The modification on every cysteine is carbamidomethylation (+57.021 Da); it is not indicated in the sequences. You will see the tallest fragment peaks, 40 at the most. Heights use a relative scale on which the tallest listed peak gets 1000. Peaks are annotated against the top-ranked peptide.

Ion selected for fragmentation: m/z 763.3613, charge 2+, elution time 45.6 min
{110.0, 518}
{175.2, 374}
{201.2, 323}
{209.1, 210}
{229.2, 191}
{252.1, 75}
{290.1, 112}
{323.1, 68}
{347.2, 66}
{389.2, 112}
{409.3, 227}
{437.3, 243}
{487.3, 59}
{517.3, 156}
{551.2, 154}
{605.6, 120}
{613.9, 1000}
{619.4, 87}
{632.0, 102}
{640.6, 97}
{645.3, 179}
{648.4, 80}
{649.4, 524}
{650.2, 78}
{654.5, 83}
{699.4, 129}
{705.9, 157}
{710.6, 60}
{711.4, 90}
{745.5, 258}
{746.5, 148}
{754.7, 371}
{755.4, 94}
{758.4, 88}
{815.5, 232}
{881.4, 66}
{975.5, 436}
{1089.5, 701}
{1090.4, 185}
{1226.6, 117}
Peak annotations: 175.2: y1+ +R, 290.1: y2+ +D, 389.2: y3+ +V, 517.3: y4+ +Q, 645.3: y5+ +Q, 758.4: y6+ +L, 815.5: y7+ +G, 975.5: y8+ +C, 1089.5: y9+ +N, 1226.6: y10+ +H, 613.9: y10++, 649.4: y11++ +A, 705.9: y12++ +I, 229.2: b2+ +DI, 437.3: b4+ +AH, 551.2: b5+ +N, 711.4: b6+ +C, 881.4: b8+ +GL, 640.6: y11-H2O++, 347.2: b6-H2O++, 201.2: a2+, 409.3: a4+, 754.7: precursor-H2O++, 110.0: imm. H, 1090.4: y9+ iso1
Sequences that fit:
1) DIAHNCGLQQVDR | 99%
Mods: only the fixed ones
Molecular formula: C61H100N22O22S
Theoretical neutral mass: 1524.7103 Da
Error: -1.5 ppm
Bond coverage: 12 of 12
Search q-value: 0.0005
Observed mass: 1524.708 Da
Order not shown by the fragments: none

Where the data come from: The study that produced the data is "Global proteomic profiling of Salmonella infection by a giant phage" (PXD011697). Digestion of the proteins employed trypsin. The mass spectrometer was Orbitrap Fusion Lumos. Low-resolution MS/MS; allow 0.5 m/z on fragment masses.